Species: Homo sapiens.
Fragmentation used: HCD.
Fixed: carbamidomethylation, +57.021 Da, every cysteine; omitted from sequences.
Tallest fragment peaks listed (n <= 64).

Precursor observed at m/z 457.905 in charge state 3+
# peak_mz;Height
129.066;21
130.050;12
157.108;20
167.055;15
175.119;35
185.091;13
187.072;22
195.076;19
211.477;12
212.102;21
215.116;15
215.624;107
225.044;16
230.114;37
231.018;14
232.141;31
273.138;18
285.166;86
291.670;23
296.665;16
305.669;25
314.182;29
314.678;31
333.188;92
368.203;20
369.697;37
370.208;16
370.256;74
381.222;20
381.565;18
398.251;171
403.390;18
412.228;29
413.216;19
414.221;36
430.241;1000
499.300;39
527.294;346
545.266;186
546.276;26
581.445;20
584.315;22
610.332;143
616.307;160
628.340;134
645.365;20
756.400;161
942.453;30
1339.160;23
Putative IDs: {"RQLETQADPTGR": "99%"}
Modifications: none
Monoisotopic mass: 1370.6902 Da
Interpreted peaks: 157.108: y1-H2O, 175.119: y1, 187.072: int(AD), 212.102: int(TQ-H2O), 215.116: y2-NH3, 215.624: y4++, 230.114: int(TQ), 232.141: y2, 273.138: y5++, 285.166: b2, 305.669: b5-H2O++, 314.678: b5++, 333.188: y3, 369.697: b6-H2O++, 370.256: a3, 381.222: b3-NH3, 398.251: b3, 412.228: y4-H2O, 413.216: y4-NH3, 414.221: b7++, 430.241: y4, 499.300: a4, 527.294: b4, 545.266: y5, 610.332: b5-H2O, 616.307: y6, 628.340: b5, 756.400: b6